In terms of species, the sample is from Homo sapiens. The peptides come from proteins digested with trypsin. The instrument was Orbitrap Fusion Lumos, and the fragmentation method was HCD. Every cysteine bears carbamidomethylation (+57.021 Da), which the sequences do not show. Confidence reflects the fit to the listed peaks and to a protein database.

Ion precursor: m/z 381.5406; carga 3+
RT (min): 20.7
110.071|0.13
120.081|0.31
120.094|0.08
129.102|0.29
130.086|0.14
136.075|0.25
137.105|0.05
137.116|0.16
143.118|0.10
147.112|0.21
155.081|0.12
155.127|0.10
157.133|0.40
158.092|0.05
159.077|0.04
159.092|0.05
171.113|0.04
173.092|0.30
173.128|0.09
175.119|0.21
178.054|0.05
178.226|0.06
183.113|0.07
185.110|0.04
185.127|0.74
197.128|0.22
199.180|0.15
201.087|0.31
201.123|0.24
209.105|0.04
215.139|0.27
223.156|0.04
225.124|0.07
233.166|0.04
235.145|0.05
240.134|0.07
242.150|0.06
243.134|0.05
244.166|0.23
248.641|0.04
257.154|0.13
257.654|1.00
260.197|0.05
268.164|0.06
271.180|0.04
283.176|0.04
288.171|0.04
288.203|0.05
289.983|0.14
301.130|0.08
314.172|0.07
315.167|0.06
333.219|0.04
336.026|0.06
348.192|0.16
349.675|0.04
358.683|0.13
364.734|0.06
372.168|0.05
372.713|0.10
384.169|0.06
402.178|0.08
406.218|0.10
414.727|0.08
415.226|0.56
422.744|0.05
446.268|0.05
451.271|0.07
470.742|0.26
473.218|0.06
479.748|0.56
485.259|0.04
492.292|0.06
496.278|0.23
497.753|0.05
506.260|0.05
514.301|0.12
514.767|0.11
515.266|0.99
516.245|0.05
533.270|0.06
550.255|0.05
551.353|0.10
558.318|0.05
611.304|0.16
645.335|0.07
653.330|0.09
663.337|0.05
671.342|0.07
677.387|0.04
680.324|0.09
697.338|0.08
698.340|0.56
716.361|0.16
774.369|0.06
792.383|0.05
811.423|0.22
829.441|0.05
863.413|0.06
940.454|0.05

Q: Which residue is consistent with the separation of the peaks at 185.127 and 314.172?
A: Peak-to-peak difference 129.045; matches glutamate (E), residue mass 129.043.

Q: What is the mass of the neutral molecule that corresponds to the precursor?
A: (m/z − 1.00728) × 3 = 1141.600 Da.

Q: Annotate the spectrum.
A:
136.075: imm Y
157.133: a2
173.092: internal AE-CO
173.128: internal LS-CO
183.113: internal LS-H2O
185.127: b2
201.087: internal AE
201.123: internal LS
215.139: internal EL-CO
225.124: internal EL-H2O
243.134: internal EL
257.654: y3^2
314.172: b3
315.167: y4^2
349.675: y5-H2O^2
358.683: y5^2
406.218: y6-H2O^2
415.226: y6^2
470.742: b8-H2O^2
479.748: b8^2
496.278: b5-H2O
506.260: y8-H2O^2
514.301: y3
515.266: y8^2
611.304: b6-H2O
716.361: y5
774.369: b7-H2O
792.383: b7
829.441: y6

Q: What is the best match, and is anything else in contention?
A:
- LAELSDYR[+10.0083]R[+10.0083] [99%]

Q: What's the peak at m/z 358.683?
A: Ion: y5^2. m/z: 358.683. Corresponds to the last 5 residues (SDYRR), charge 2+.

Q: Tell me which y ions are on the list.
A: y3, y4, y5, y6 and y8.